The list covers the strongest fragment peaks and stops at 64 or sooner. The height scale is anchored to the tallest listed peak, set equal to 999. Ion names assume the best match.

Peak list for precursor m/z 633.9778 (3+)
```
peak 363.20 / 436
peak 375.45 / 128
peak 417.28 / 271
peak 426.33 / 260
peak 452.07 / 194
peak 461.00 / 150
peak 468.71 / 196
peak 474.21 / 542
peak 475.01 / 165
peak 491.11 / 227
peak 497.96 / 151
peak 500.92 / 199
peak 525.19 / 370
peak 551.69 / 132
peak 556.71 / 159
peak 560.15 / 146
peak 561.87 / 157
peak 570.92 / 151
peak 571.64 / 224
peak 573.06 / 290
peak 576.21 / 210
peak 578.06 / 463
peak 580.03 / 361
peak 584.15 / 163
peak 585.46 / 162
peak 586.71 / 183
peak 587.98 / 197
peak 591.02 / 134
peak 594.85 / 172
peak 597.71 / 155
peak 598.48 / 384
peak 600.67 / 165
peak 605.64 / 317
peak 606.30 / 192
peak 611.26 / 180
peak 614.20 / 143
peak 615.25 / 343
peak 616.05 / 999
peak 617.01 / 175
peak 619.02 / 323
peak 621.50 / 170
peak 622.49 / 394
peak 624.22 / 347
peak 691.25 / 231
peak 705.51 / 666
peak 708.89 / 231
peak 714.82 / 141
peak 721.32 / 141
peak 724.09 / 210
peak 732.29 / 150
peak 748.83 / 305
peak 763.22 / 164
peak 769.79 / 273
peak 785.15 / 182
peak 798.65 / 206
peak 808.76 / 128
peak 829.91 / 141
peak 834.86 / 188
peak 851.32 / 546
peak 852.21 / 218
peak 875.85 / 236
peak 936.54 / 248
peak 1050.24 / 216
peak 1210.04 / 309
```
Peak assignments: 363.20 y3 | 426.33 y7++ | 468.71 b9++ | 474.21 b5 | 491.11 y4 | 525.19 b10++ | 556.71 y9++ | 560.15 y5-H2O | 578.06 y5 | 605.64 b11++ | 691.25 y6 | 705.51 b13++ | 763.22 y13++ | 834.86 b15++ | 851.32 y7 | 852.21 y7 M+1 | 936.54 b9
Assignment: FGVAVSNNFIC[Carbamidomethyl]LSQMGR (prob. 0.99)
PTMs: carbamidomethylation on C11 | Formula: C82H130N24O24S2 | Monoisotopic mass: 1898.9131 Da | Mass error: -0.8 ppm | Share of listed intensity explained: 34% | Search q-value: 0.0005 | Order not fixed by the main ion series: F1-A4, S6-N8, G16-R17

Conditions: Sample organism: Pieris rapae rapae. The sample: health: wild-caught adult male. The peptides come from proteins digested with trypsin. Fragmentation: CID; instrument: Orbitrap Fusion Lumos. Fragments were measured at unit resolution, so match them within 0.5 m/z.